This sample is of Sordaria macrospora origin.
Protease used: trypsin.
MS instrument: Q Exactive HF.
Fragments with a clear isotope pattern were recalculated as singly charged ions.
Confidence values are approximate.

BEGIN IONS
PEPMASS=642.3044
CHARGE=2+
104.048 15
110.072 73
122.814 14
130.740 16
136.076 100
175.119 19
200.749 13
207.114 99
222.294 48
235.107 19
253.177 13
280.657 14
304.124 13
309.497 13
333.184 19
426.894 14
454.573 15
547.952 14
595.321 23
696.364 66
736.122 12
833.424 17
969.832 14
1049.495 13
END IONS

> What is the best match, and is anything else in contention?
1) AYTDHTYVASR, 99%

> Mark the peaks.
136.076 [imm. Y], 207.114 [a2], 110.072 [imm. H], 696.364 [y6], 595.321 [y5], 175.119 [y1], 333.184 [y3], 235.107 [b2], 833.424 [y7], 1049.495 [y9]

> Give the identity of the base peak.
The peak at m/z 136.076 comes from imm. Y, that is, the immonium ion of tyrosine.

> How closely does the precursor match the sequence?
The mass error is 0.0 ppm, as the calculated m/z is 642.3044.

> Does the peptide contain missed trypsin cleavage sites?
None were missed.

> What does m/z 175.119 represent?
The identity of the m/z 175.119 peak is y1: the last residue (R), charge 1+.